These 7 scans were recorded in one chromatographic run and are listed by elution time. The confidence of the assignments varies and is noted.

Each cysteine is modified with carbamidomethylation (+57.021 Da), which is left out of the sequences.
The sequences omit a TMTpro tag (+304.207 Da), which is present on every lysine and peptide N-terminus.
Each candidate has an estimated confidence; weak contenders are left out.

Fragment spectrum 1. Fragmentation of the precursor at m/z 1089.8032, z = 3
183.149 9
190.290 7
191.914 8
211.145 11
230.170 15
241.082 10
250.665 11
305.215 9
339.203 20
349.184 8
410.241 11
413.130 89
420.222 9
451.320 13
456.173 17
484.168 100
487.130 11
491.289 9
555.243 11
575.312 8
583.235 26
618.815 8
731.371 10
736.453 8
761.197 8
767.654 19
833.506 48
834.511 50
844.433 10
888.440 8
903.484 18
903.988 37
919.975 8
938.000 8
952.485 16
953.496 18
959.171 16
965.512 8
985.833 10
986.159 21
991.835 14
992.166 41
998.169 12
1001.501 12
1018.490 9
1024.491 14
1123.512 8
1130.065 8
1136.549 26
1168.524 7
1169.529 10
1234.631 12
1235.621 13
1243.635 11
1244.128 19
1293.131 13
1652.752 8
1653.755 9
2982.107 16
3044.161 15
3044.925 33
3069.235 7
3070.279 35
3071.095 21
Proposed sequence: SNS(ph)TET(ph)LS(ph)PAKS(ph)PSSSTGSIASSR
ID confidence: possible, 40%
Other candidates: SNS(ph)T(ph)ETLS(ph)PAKS(ph)PSSSTGSIASSR (unlikely, 30%); SNST(ph)ET(ph)LS(ph)PAKS(ph)PSSSTGSIASSR (unlikely, 5%); S(ph)NST(ph)ET(ph)LSPAKS(ph)PSSSTGSIASSR (unlikely, 5%)
Neutral mass: 3266.388 Da
Ions assigned (first sequence):
183.149 9 unassigned
190.290 7 unassigned
191.914 8 unassigned
211.145 11 unassigned
230.170 15 unassigned
241.082 10 unassigned
250.665 11 unassigned
305.215 9 cleaved tag
339.203 20 unassigned
349.184 8 y3
410.241 11 unassigned
413.130 89 unassigned
420.222 9 y4
451.320 13 unassigned
456.173 17 unassigned
484.168 100 unassigned
487.130 11 unassigned
491.289 9 unassigned
555.243 11 unassigned
575.312 8 b3-H3PO4
583.235 26 unassigned
618.815 8 unassigned
731.371 10 unassigned
736.453 8 unassigned
761.197 8 unassigned
767.654 19 unassigned
833.506 48 unassigned
834.511 50 unassigned
844.433 10 unassigned
888.440 8 unassigned
903.484 18 y16-H3PO4++
903.988 37 y16-H3PO4++ 13C
919.975 8 unassigned
938.000 8 unassigned
952.485 16 y10
953.496 18 y10 13C
959.171 16 unassigned
965.512 8 unassigned
985.833 10 unassigned
986.159 21 unassigned
991.835 14 unassigned
992.166 41 unassigned
998.169 12 unassigned
1001.501 12 unassigned
1018.490 9 unassigned
1024.491 14 unassigned
1123.512 8 unassigned
1130.065 8 unassigned
1136.549 26 y12
1168.524 7 unassigned
1169.529 10 unassigned
1234.631 12 unassigned
1235.621 13 unassigned
1243.635 11 unassigned
1244.128 19 unassigned
1293.131 13 unassigned
1652.752 8 unassigned
1653.755 9 unassigned
2982.107 16 unassigned
3044.161 15 unassigned
3044.925 33 unassigned
3069.235 7 unassigned
3070.279 35 unassigned
3071.095 21 unassigned

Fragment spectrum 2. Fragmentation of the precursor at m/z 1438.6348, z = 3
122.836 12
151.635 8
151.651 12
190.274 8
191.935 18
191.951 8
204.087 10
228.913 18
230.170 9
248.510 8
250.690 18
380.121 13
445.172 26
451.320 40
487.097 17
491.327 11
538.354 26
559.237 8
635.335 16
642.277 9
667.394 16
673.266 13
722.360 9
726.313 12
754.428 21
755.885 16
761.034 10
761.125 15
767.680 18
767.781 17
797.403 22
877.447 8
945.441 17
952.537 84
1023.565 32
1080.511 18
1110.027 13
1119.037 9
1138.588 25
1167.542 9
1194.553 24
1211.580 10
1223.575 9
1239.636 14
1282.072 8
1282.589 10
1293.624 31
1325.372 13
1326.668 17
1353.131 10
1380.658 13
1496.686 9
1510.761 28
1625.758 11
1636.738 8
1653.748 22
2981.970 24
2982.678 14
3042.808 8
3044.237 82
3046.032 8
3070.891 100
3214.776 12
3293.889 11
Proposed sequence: TNDSTEQNVSDGTPMPDS(ph)YPTT(ph)PSSTDAPTSESK selected as M+1
ID confidence: possible, 55%
Other candidates: TNDSTEQNVSDGTPMPDSY(ph)PTT(ph)PSSTDAPTSESK selected as M+1 (unlikely, 20%); TNDSTEQNVSDGTPMPDS(ph)YPT(ph)TPSSTDAPTSESK selected as M+1 (unlikely, 5%); TNDSTEQNVSDGT(ph)PMPDSYPTT(ph)PSSTDAPTSESK selected as M+1 (unlikely, 5%)
Neutral mass: 4312.883 Da (M+1 peak)
Ions assigned (first sequence):
122.836 12 unassigned
151.635 8 unassigned
151.651 12 unassigned
190.274 8 unassigned
191.935 18 unassigned
191.951 8 unassigned
204.087 10 unassigned
228.913 18 unassigned
230.170 9 unassigned
248.510 8 unassigned
250.690 18 unassigned
380.121 13 int PTT(ph)
445.172 26 unassigned
451.320 40 y1
487.097 17 unassigned
491.327 11 unassigned
538.354 26 y2
559.237 8 int PSSTDA
635.335 16 b3
642.277 9 unassigned
667.394 16 y3
673.266 13 unassigned
722.360 9 b4
726.313 12 unassigned
754.428 21 y4
755.885 16 y12++
761.034 10 unassigned
761.125 15 unassigned
767.680 18 unassigned
767.781 17 unassigned
797.403 22 y13-H3PO4++
877.447 8 unassigned
945.441 17 y15++
952.537 84 y6
1023.565 32 y7
1080.511 18 b7
1110.027 13 unassigned
1119.037 9 unassigned
1138.588 25 y8
1167.542 9 unassigned
1194.553 24 b8
1211.580 10 unassigned
1223.575 9 unassigned
1239.636 14 y9
1282.072 8 unassigned
1282.589 10 unassigned
1293.624 31 b9
1325.372 13 unassigned
1326.668 17 y10
1353.131 10 unassigned
1380.658 13 b10
1496.686 9 unassigned
1510.761 28 y12
1625.758 11 a13
1636.738 8 b13-NH3
1653.748 22 b13
2981.970 24 unassigned
2982.678 14 unassigned
3042.808 8 unassigned
3044.237 82 unassigned
3046.032 8 unassigned
3070.891 100 unassigned
3214.776 12 unassigned
3293.889 11 unassigned

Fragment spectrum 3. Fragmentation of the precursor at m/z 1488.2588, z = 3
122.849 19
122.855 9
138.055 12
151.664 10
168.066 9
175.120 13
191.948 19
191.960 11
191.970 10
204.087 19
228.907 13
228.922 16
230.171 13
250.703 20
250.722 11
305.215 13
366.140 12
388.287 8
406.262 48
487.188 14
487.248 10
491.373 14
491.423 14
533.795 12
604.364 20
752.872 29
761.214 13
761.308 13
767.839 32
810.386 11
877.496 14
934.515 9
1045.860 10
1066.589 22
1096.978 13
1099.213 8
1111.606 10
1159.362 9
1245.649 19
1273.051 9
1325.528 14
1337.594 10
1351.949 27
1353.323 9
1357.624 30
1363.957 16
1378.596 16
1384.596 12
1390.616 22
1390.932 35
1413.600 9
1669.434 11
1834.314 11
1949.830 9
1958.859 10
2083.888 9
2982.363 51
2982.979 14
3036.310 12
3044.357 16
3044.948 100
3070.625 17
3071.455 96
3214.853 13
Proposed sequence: TPTPLMANDS(ph)T(ph)ET(ph)S(ph)EAGEEEEDHEGDSENKER
ID confidence: likely, 80%
Neutral mass: 4461.755 Da
Ions assigned:
122.849 19 unassigned
122.855 9 unassigned
138.055 12 unassigned
151.664 10 unassigned
168.066 9 unassigned
175.120 13 y1
191.948 19 unassigned
191.960 11 unassigned
191.970 10 unassigned
204.087 19 unassigned
228.907 13 unassigned
228.922 16 unassigned
230.171 13 unassigned
250.703 20 unassigned
250.722 11 unassigned
305.215 13 cleaved tag
366.140 12 unassigned
388.287 8 unassigned
406.262 48 b1
487.188 14 unassigned
487.248 10 unassigned
491.373 14 unassigned
491.423 14 unassigned
533.795 12 y6++
604.364 20 b3
752.872 29 y10++
761.214 13 unassigned
761.308 13 unassigned
767.839 32 unassigned
810.386 11 y11++
877.496 14 unassigned
934.515 9 unassigned
1045.860 10 unassigned
1066.589 22 y6
1096.978 13 y16++
1099.213 8 unassigned
1111.606 10 unassigned
1159.362 9 unassigned
1245.649 19 b9
1273.051 9 unassigned
1325.528 14 unassigned
1337.594 10 unassigned
1351.949 27 unassigned
1353.323 9 unassigned
1357.624 30 unassigned
1363.957 16 unassigned
1378.596 16 unassigned
1384.596 12 unassigned
1390.616 22 unassigned
1390.932 35 unassigned
1413.600 9 unassigned
1669.434 11 unassigned
1834.314 11 unassigned
1949.830 9 unassigned
1958.859 10 unassigned
2083.888 9 unassigned
2982.363 51 unassigned
2982.979 14 unassigned
3036.310 12 unassigned
3044.357 16 unassigned
3044.948 100 unassigned
3070.625 17 unassigned
3071.455 96 unassigned
3214.853 13 unassigned

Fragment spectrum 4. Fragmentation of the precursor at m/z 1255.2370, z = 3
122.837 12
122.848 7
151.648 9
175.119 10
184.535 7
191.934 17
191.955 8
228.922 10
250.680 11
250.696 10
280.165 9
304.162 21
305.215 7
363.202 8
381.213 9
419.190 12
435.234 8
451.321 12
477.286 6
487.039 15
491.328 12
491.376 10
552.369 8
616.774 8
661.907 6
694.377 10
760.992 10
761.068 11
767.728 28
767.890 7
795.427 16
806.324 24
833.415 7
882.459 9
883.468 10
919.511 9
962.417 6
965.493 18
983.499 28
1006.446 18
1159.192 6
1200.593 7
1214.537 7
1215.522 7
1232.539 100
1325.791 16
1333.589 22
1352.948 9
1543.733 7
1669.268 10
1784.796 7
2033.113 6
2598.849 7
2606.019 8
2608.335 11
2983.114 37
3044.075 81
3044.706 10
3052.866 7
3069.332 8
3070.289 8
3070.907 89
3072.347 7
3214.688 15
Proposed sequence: M(ox)ELTSTPSQESAGGDLQS(ph)PLTPESINGTDDER selected as M+1
ID confidence: possible, 40%
Other candidates: M(ox)ELTSTPS(ph)QESAGGDLQSPLTPESINGTDDER selected as M+1 (unlikely, 25%); M(ox)ELTSTPSQES(ph)AGGDLQSPLTPESINGTDDER selected as M+1 (unlikely, 15%)
Neutral mass: 3762.689 Da (M+1 peak)
Ions assigned (first sequence):
122.837 12 unassigned
122.848 7 unassigned
151.648 9 unassigned
175.119 10 y1
184.535 7 unassigned
191.934 17 unassigned
191.955 8 unassigned
228.922 10 unassigned
250.680 11 unassigned
250.696 10 unassigned
280.165 9 unassigned
304.162 21 y2
305.215 7 cleaved tag
363.202 8 unassigned
381.213 9 unassigned
419.190 12 y3
435.234 8 unassigned
451.321 12 unassigned
477.286 6 unassigned
487.039 15 unassigned
491.328 12 unassigned
491.376 10 unassigned
552.369 8 unassigned
616.774 8 y11++
661.907 6 unassigned
694.377 10 b3
760.992 10 unassigned
761.068 11 unassigned
767.728 28 unassigned
767.890 7 unassigned
795.427 16 b4
806.324 24 y7
833.415 7 unassigned
882.459 9 b5
883.468 10 b5 13C
919.511 9 b6-CH4SO
962.417 6 unassigned
965.493 18 b6-H2O
983.499 28 b6
1006.446 18 y9
1159.192 6 unassigned
1200.593 7 unassigned
1214.537 7 y11-H2O
1215.522 7 y11-NH3
1232.539 100 y11
1325.791 16 unassigned
1333.589 22 y12
1352.948 9 unassigned
1543.733 7 y14
1669.268 10 unassigned
1784.796 7 unassigned
2033.113 6 unassigned
2598.849 7 unassigned
2606.019 8 unassigned
2608.335 11 unassigned
2983.114 37 unassigned
3044.075 81 unassigned
3044.706 10 unassigned
3052.866 7 unassigned
3069.332 8 y29
3070.289 8 unassigned
3070.907 89 unassigned
3072.347 7 unassigned
3214.688 15 unassigned

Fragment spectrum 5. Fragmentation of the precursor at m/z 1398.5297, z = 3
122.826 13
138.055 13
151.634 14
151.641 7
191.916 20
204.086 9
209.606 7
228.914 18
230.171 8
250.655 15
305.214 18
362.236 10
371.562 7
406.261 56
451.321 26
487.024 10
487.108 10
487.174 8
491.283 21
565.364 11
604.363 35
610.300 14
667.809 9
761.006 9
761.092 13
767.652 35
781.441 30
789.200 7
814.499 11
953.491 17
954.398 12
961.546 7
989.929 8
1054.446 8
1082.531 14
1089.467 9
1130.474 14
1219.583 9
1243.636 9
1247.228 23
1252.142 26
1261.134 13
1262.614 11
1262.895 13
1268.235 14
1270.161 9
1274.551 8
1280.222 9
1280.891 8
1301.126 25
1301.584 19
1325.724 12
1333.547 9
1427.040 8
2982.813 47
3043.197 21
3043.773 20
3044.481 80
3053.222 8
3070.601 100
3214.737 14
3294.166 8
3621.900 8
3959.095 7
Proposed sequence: TPTPLM(ox)ANDS(ph)T(ph)ET(ph)S(ph)EAGEEEEDHEGDSENK
ID confidence: possible, 55%
Neutral mass: 4192.567 Da
Ions assigned:
122.826 13 unassigned
138.055 13 unassigned
151.634 14 unassigned
151.641 7 unassigned
191.916 20 unassigned
204.086 9 unassigned
209.606 7 unassigned
228.914 18 unassigned
230.171 8 unassigned
250.655 15 unassigned
305.214 18 cleaved tag
362.236 10 unassigned
371.562 7 unassigned
406.261 56 b1
451.321 26 y1
487.024 10 unassigned
487.108 10 unassigned
487.174 8 unassigned
491.283 21 unassigned
565.364 11 y2
604.363 35 b3
610.300 14 y8++
667.809 9 y9++
761.006 9 unassigned
761.092 13 unassigned
767.652 35 unassigned
781.441 30 y4
789.200 7 unassigned
814.499 11 b5
953.491 17 y6
954.398 12 y14++
961.546 7 b6
989.929 8 y15++
1054.446 8 y16++
1082.531 14 y7
1089.467 9 unassigned
1130.474 14 unassigned
1219.583 9 y8
1243.636 9 b9-H2O
1247.228 23 unassigned
1252.142 26 unassigned
1261.134 13 unassigned
1262.614 11 unassigned
1262.895 13 unassigned
1268.235 14 unassigned
1270.161 9 unassigned
1274.551 8 unassigned
1280.222 9 unassigned
1280.891 8 unassigned
1301.126 25 unassigned
1301.584 19 unassigned
1325.724 12 unassigned
1333.547 9 unassigned
1427.040 8 unassigned
2982.813 47 unassigned
3043.197 21 unassigned
3043.773 20 unassigned
3044.481 80 unassigned
3053.222 8 unassigned
3070.601 100 unassigned
3214.737 14 unassigned
3294.166 8 unassigned
3621.900 8 unassigned
3959.095 7 unassigned

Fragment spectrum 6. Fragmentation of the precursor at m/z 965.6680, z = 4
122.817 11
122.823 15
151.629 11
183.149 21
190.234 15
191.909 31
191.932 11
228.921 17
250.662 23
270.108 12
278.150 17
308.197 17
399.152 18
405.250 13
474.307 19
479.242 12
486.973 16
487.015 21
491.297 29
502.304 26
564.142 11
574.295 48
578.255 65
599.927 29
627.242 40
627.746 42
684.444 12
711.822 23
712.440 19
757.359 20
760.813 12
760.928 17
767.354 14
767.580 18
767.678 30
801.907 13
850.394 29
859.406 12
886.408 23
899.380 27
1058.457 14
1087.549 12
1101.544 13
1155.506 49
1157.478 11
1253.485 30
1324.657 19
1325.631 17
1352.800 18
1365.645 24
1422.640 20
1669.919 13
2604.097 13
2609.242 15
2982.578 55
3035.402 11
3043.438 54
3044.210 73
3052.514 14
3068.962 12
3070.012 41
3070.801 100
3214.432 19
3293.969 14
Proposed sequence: RTS(ph)LDSGHS(ph)DPPT(ph)PPPPLPLPGDEGGS(ph)PASGSR
ID confidence: unlikely, 35%
Other candidates: RT(ph)SLDSGHS(ph)DPPT(ph)PPPPLPLPGDEGGS(ph)PASGSR (unlikely, 25%); RTS(ph)LDS(ph)GHSDPPT(ph)PPPPLPLPGDEGGS(ph)PASGSR (unlikely, 10%); RT(ph)SLDS(ph)GHSDPPT(ph)PPPPLPLPGDEGGS(ph)PASGSR (unlikely, 10%)
Neutral mass: 3858.643 Da
Ions assigned (first sequence):
122.817 11 unassigned
122.823 15 unassigned
151.629 11 unassigned
183.149 21 unassigned
190.234 15 unassigned
191.909 31 unassigned
191.932 11 unassigned
228.921 17 unassigned
250.662 23 unassigned
270.108 12 int PGD
278.150 17 unassigned
308.197 17 int PPL
399.152 18 int PGDE
405.250 13 int PPPL
474.307 19 unassigned
479.242 12 b5++
486.973 16 unassigned
487.015 21 unassigned
491.297 29 unassigned
502.304 26 int PPPPL
564.142 11 unassigned
574.295 48 y6
578.255 65 y13-H3PO4++
599.927 29 unassigned
627.242 40 y13++
627.746 42 y13++ 13C
684.444 12 unassigned
711.822 23 b10-H3PO4++
712.440 19 unassigned
757.359 20 y9-H3PO4
760.813 12 b10++
760.928 17 unassigned
767.354 14 unassigned
767.580 18 unassigned
767.678 30 unassigned
801.907 13 unassigned
850.394 29 unassigned
859.406 12 unassigned
886.408 23 y10-H3PO4
899.380 27 b13-H3PO4++
1058.457 14 y12-H3PO4
1087.549 12 unassigned
1101.544 13 b7
1155.506 49 y13-H3PO4
1157.478 11 unassigned
1253.485 30 y13
1324.657 19 unassigned
1325.631 17 unassigned
1352.800 18 unassigned
1365.645 24 y15-H3PO4
1422.640 20 b10-H3PO4
1669.919 13 unassigned
2604.097 13 unassigned
2609.242 15 unassigned
2982.578 55 unassigned
3035.402 11 unassigned
3043.438 54 unassigned
3044.210 73 unassigned
3052.514 14 unassigned
3068.962 12 unassigned
3070.012 41 unassigned
3070.801 100 unassigned
3214.432 19 unassigned
3293.969 14 unassigned

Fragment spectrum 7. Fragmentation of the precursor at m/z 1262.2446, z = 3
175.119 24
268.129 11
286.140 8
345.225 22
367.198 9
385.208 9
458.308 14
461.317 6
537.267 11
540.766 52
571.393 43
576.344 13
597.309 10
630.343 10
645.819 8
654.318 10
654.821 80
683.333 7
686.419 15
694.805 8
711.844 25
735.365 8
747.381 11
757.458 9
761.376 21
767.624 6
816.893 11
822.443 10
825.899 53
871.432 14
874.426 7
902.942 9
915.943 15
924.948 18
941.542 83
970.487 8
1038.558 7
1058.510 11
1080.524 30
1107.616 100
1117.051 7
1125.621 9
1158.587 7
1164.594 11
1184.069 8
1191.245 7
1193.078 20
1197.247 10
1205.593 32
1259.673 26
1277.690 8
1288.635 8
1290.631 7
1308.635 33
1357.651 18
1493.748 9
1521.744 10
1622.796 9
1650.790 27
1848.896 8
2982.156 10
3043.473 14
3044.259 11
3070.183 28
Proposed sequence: RDTSSNDINGGVEPTPSTVS(ph)T(ph)PS(ph)PSADLLGLR
ID confidence: unlikely, 30%
Other candidates: RDTSSNDINGGVEPT(ph)PSTVST(ph)PS(ph)PSADLLGLR (unlikely, 25%); RDTSSNDINGGVEPTPS(ph)TVST(ph)PS(ph)PSADLLGLR (unlikely, 20%); RDTSSNDINGGVEPTPST(ph)VST(ph)PS(ph)PSADLLGLR (unlikely, 10%)
Neutral mass: 3783.712 Da
Ions assigned (first sequence):
175.119 24 y1
268.129 11 int GVE-H2O
286.140 8 int GVE
345.225 22 y3
367.198 9 unassigned
385.208 9 int PSTV
458.308 14 y4
461.317 6 b1
537.267 11 unassigned
540.766 52 b7++
571.393 43 y5
576.344 13 b2
597.309 10 b8++
630.343 10 unassigned
645.819 8 b9-NH3++
654.318 10 unassigned
654.821 80 unassigned
683.333 7 unassigned
686.419 15 y6
694.805 8 unassigned
711.844 25 unassigned
735.365 8 unassigned
747.381 11 unassigned
757.458 9 y7
761.376 21 unassigned
767.624 6 unassigned
816.893 11 b13-NH3++
822.443 10 unassigned
825.899 53 unassigned
871.432 14 unassigned
874.426 7 unassigned
902.942 9 unassigned
915.943 15 b15-NH3++
924.948 18 unassigned
941.542 83 y9
970.487 8 unassigned
1038.558 7 unassigned
1058.510 11 b18-NH3++
1080.524 30 b7
1107.616 100 y11-H3PO4
1117.051 7 unassigned
1125.621 9 unassigned
1158.587 7 unassigned
1164.594 11 unassigned
1184.069 8 unassigned
1191.245 7 unassigned
1193.078 20 unassigned
1197.247 10 unassigned
1205.593 32 y11
1259.673 26 unassigned
1277.690 8 unassigned
1288.635 8 y12-H3PO4
1290.631 7 b9-NH3
1308.635 33 unassigned
1357.651 18 unassigned
1493.748 9 unassigned
1521.744 10 unassigned
1622.796 9 unassigned
1650.790 27 unassigned
1848.896 8 unassigned
2982.156 10 unassigned
3043.473 14 unassigned
3044.259 11 unassigned
3070.183 28 unassigned

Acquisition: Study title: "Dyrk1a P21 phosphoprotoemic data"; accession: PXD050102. In terms of species, the sample is from Mus musculus. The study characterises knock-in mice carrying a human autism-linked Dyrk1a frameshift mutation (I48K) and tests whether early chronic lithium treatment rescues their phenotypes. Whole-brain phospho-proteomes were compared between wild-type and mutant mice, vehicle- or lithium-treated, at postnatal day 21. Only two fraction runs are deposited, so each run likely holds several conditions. Recorded for this sample: material: whole brain; time: postnatal day 21; extract: phosphopeptide immunoaffinity enrichment. Digest: trypsin. The measurements used Orbitrap Fusion as the mass spectrometer and HCD for fragmentation.